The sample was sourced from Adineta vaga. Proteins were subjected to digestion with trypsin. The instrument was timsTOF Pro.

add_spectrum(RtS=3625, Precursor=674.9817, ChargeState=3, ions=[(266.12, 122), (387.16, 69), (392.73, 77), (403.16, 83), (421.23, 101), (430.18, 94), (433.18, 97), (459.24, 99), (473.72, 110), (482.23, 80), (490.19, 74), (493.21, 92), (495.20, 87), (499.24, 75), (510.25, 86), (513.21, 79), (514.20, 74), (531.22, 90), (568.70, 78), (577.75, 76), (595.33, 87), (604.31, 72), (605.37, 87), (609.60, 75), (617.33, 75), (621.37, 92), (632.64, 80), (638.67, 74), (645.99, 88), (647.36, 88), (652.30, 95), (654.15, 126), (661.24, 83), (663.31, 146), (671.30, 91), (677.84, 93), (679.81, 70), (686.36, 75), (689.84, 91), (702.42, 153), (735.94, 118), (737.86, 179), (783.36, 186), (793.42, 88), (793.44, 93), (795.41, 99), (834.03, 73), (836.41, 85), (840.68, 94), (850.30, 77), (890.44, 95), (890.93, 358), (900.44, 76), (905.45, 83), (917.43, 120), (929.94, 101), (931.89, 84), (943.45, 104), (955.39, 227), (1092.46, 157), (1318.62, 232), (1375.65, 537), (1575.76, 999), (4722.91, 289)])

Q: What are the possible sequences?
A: ENGFTVGLIHGDMAQYDR (very high)

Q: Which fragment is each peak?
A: 430.18 = b4-18, 531.22 = b5-18, 652.30 = y5, 679.81 = y12-17(2+), 737.86 = y13(2+), 783.36 = y6, 890.44 = y16(2+), 955.39 = y8, 1092.46 = y9, 1318.62 = y11, 1375.65 = y12, 1575.76 = y14

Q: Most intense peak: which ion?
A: Peak at m/z 1575.76, assigned y14: the last 14 residues (TVGLIHGDMAQYDR), charge 1+.

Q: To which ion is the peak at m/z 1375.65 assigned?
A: m/z 1375.65 is assigned as y12, that is, the last 12 residues (GLIHGDMAQYDR), charge 1+.

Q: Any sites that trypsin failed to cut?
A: No missed sites.

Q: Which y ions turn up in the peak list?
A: y5, y6, y8, y9, y11, y12, y13, y14 and y16.